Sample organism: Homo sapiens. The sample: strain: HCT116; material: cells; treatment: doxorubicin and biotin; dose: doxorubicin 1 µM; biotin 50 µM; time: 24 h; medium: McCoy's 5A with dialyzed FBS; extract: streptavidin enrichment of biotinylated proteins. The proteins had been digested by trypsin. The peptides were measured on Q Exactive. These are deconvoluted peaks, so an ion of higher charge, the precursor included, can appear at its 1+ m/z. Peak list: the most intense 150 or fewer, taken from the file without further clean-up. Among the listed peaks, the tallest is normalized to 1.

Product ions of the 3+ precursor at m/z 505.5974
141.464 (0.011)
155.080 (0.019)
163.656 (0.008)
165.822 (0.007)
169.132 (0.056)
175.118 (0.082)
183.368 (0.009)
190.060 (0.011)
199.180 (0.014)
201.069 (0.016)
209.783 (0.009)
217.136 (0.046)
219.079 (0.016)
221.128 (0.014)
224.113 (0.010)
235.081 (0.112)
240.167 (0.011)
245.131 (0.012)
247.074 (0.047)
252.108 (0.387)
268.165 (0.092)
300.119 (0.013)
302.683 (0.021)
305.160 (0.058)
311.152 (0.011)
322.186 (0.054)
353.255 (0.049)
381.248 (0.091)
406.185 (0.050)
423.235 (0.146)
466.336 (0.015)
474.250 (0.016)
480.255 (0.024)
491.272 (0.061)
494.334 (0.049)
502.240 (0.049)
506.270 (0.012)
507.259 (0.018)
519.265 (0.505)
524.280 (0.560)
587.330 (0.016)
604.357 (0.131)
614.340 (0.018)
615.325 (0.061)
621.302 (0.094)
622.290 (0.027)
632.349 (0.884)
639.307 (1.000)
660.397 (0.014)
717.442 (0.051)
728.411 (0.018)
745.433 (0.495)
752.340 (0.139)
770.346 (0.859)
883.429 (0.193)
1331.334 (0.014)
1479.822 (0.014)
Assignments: 175.118 y1 | 322.186 y2 | 423.235 y3 | 524.280 y4 | 639.307 y5 | 770.346 y6 | 883.429 y7 | 252.108 b2 | 406.185 b4 | 519.265 b5 | 632.349 b6 | 745.433 b7 | 305.160 y2-NH3 | 506.270 y4-H2O | 507.259 y4-NH3 | 621.302 y5-H2O | 311.152 y5-H2O 2+ | 752.340 y6-H2O | 235.081 b2-NH3 | 502.240 b5-NH3 | 614.340 b6-H2O | 615.325 b6-NH3 | 728.411 b7-NH3 | 224.113 a2 | 491.272 a5 | 604.357 a6 | 717.442 a7 | 155.080 internal-PG | 217.136 internal-LM-CO | 219.079 internal-MD-CO | 245.131 internal-LM | 247.074 internal-MD | 268.165 internal-PGL | 381.248 internal-PGLL | 494.334 internal-PGLLL
Proposed sequence: NHPGLLLMDTTFR - 0.99
PTMs: none
Elemental formula: C67H107N19O19S
Mass error: -0.5 ppm
Species: Homo sapiens
Observed mass: 1513.770 Da
Order not fixed by the main ion series: N1-H2, P3-G4